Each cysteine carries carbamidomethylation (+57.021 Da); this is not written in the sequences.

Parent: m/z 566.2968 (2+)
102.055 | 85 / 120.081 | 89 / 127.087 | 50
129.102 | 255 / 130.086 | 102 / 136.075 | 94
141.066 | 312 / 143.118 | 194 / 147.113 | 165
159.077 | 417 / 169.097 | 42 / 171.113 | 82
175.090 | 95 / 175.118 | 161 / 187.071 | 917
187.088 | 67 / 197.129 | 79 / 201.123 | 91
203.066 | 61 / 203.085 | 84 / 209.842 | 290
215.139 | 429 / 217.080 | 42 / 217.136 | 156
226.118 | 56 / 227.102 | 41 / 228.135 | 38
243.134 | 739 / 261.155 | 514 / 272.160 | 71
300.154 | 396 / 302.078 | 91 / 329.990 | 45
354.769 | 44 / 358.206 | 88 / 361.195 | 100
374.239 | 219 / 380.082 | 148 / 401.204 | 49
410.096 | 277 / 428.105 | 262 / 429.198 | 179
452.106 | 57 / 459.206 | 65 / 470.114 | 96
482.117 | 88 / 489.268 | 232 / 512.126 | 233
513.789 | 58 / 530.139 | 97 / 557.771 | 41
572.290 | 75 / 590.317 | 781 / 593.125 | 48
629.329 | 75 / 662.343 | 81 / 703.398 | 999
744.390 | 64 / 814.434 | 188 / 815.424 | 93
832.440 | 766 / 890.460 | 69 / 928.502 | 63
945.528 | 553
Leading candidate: GELEITDINK (80%); or GELEITDLNK (20%)
Observed mass: 1130.579 Da
Peak labels for the leading candidate: 102.055 -> imm E, 129.102 -> y1-H2O, 130.086 -> y1-NH3, 147.113 -> y1, 159.077 -> a2, 187.071 -> b2, 197.129 -> int(IT-H2O), 215.139 -> int(IT), 217.080 -> int(TD), 228.135 -> int(IN), 243.134 -> int(EL), 261.155 -> y2, 272.160 -> a3, 300.154 -> b3, 374.239 -> y3, 401.204 -> a4, 429.198 -> b4, 459.206 -> int(EITD), 489.268 -> y4, 590.317 -> y5, 703.398 -> y6, 814.434 -> y7-H2O, 832.440 -> y7, 928.502 -> y8-NH3, 945.528 -> y8

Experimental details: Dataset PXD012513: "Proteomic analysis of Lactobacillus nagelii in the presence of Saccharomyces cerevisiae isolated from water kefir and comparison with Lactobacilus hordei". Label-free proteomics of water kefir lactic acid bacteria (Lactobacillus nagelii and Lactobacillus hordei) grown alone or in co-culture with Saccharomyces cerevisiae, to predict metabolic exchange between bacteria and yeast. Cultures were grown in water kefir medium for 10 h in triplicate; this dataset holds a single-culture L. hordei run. Sample details: organism: Liquorilactobacillus hordei; strain: TMW 1.1822; material: whole culture cells; treatment: none (single culture); time: 10 hour; medium: water kefir medium. Proteins were proteolysed with trypsin. Fragmentation was carried out by HCD, with Q Exactive HF as the instrument.